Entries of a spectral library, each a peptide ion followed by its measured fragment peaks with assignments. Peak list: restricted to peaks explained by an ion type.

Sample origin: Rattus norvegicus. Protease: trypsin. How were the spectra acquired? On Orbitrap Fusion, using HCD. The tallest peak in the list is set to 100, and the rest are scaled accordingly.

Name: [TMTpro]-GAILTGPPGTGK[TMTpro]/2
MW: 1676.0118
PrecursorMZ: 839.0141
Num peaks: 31
252.13 3 internal-GPP
305.21 17 cleaved tag
334.24 3 a1
353.18 3 internal-TGPP
362.24 31 b1
405.28 25 a2
430.76 5 y6^2
433.27 100 b2
451.32 21 y1
508.34 27 y2
518.36 23 a3
546.36 89 b3
609.39 10 y3
631.45 8 a4
648.40 3 y4-H2O
659.44 43 b4
666.41 10 y4
732.49 4 a5
742.48 10 b5-H2O
745.45 3 y5-H2O
760.49 21 b5
763.46 42 y5
799.50 8 b6-H2O
817.51 18 b6
842.51 4 y6-H2O
860.52 56 y6
899.52 6 y7-H2O
914.56 4 b7
917.54 34 y7
1018.59 14 y8
1131.67 9 y9
Match confidence: 99%

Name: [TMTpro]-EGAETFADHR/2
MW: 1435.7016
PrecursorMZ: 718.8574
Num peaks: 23
157.11 5 y1-H2O
158.09 4 y1-NH3
175.12 36 y1
253.09 2 internal-DH
294.17 15 y2-H2O
295.15 5 y2-NH3
305.21 16 cleaved tag
312.18 100 y2
406.26 4 a1
434.26 8 b1
491.28 3 b2
534.32 2 a3
562.32 5 b3
663.37 2 a4
691.36 6 b4
728.35 1 y6-H2O
746.36 4 y6
774.39 1 b5-H2O
792.41 3 b5
939.47 1 b6
1003.46 3 y9
1010.51 1 b7
1125.54 7 b8
Match confidence: 99%

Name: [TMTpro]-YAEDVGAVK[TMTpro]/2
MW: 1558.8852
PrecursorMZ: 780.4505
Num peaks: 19
136.08 8 Imm-Y
305.21 51 cleaved tag
316.11 4 internal-AED
440.28 25 a1
451.32 100 y1
468.28 39 b1
539.31 20 b2
550.39 17 y2
621.42 10 y3
668.36 15 b3
678.45 26 y4
771.44 5 prec-H2O^2
777.51 12 y5
783.38 56 b4
882.45 15 b5
892.54 6 y6
939.47 16 b6
1010.51 23 b7
1109.58 8 b8
Match confidence: 99%

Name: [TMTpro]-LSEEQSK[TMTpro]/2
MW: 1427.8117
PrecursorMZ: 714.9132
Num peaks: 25
305.21 99 cleaved tag
346.12 5 internal-SEE
390.30 57 a1
418.30 100 b1
451.32 54 y1
477.34 9 a2
505.33 32 b2
538.35 69 y2
606.38 15 a3
616.36 8 b3-H2O
634.37 38 b3
648.40 8 y3-H2O
649.38 16 y3-NH3
666.41 30 y3
735.42 14 a4
763.42 46 b4
777.44 5 y4-H2O
795.45 23 y4
863.48 9 a5
891.47 38 b5
924.49 11 y5
960.49 6 b6-H2O
978.51 11 b6
993.51 5 y6-H2O
1011.53 34 y6
Match confidence: 99%

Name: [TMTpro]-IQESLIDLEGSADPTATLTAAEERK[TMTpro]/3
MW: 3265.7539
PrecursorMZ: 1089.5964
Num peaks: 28
181.10 20 internal-PT-H2O
199.11 21 internal-PT
201.12 29 internal-SL
305.21 55 cleaved tag
390.30 43 a1
418.30 92 b1
451.32 48 y1
546.36 60 b2
607.42 21 y2
675.40 72 b3
736.47 39 y3
744.42 52 b4-H2O
762.43 89 b4
796.45 85 y12^2
847.52 21 a5
857.51 30 b5-H2O
875.51 62 b5
919.52 22 y5-NH3
988.60 30 b6
1007.58 25 y6
1103.62 70 b7
1108.62 47 y7
1216.72 20 b8
1221.71 20 y8
1322.76 27 y9
1393.79 25 y10
1591.89 100 y12
1675.87 23 b13
Match confidence: 99%